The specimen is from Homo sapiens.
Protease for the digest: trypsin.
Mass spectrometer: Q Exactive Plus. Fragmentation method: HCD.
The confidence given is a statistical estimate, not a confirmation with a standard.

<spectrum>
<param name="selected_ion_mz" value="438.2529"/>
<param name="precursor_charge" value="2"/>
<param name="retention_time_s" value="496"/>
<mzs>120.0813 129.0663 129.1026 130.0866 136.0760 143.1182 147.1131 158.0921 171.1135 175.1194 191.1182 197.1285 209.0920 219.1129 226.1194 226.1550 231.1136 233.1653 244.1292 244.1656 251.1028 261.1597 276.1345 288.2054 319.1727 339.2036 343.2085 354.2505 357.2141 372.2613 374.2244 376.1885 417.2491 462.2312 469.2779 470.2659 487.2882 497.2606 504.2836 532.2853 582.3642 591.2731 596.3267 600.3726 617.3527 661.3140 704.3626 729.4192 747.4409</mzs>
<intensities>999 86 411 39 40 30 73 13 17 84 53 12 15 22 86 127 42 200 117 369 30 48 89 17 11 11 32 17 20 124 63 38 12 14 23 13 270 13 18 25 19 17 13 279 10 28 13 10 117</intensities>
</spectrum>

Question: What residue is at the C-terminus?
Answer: The residue is lysine (K).

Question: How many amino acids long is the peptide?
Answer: 8 residues in total.

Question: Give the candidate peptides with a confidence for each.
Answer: GAFLDKPK
Probability correct: 0.99

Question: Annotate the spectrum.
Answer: 120.0813 imm. F, 129.1026 y1-H2O, 244.1656 y2, 600.3726 y5, 487.2882 y4, 233.1653 int(FL-CO), 226.1550 y2-H2O, 372.2613 y3, 244.1292 int(DK), 747.4409 y6, 276.1345 b3, 129.0663 b2, 147.1131 y1, 374.2244 y6(2+), 191.1182 int(AF-CO), 261.1597 int(FL), 130.0866 y1-NH3, 376.1885 int(FLD), 469.2779 y4-H2O, 219.1129 int(AF), 357.2141 int(LDK), 582.3642 y5-H2O, 504.2836 int(FLDK), 354.2505 y3-H2O, 470.2659 y4-NH3

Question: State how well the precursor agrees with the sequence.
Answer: Theoretical m/z 438.2529; mass error 0.0 ppm.

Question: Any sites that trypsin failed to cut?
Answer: Count: 0.